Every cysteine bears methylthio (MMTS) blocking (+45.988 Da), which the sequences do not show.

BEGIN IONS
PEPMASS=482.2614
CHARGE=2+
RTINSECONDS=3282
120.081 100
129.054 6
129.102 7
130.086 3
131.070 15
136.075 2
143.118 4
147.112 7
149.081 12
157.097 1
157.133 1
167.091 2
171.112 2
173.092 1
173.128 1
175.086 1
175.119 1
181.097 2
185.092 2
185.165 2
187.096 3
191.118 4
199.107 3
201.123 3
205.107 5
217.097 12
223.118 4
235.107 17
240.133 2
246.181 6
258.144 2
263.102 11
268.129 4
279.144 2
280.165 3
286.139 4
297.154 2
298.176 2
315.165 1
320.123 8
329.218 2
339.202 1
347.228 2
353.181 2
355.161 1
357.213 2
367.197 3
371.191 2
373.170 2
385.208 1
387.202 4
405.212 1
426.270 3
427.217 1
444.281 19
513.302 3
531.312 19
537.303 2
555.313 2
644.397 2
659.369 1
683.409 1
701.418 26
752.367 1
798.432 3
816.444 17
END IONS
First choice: FDGISPTVK (99%)
Modified residues: none
Monoisotopic mass: 962.5073 Da
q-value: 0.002
Specificity: one end was not made by the enzyme
Order taken from the database: none
Annotation: 120.081 -> immonium F, 129.102 -> y1-H2O+, 130.086 -> y1-NH3+, 143.118 -> internal GI-CO, 147.112 -> y1+, 157.097 -> internal SP-CO, 171.112 -> internal GI, 173.128 -> internal IS-CO, 181.097 -> internal PT-H2O, 185.092 -> internal SP, 199.107 -> internal PT, 201.123 -> internal IS, 235.107 -> a2+, 240.133 -> internal GIS-H2O, 246.181 -> y2+, 258.144 -> internal GIS, 263.102 -> b2+, 280.165 -> internal ISP-H2O, 286.139 -> internal DGI, 298.176 -> internal ISP, 320.123 -> b3+, 329.218 -> y3-H2O+, 347.228 -> y3+, 373.170 -> internal DGIS, 385.208 -> internal SPTV, 426.270 -> y4-H2O+, 444.281 -> y4+, 513.302 -> y5-H2O+, 531.312 -> y5+, 644.397 -> y6+, 683.409 -> y7-H2O+, 701.418 -> y7+, 798.432 -> y8-H2O+, 816.444 -> y8+

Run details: Organism(s): Marchantia polymorpha. Proteins were digested with trypsin. Note that the data were acquired on Orbitrap Exploris 480 with HCD fragmentation.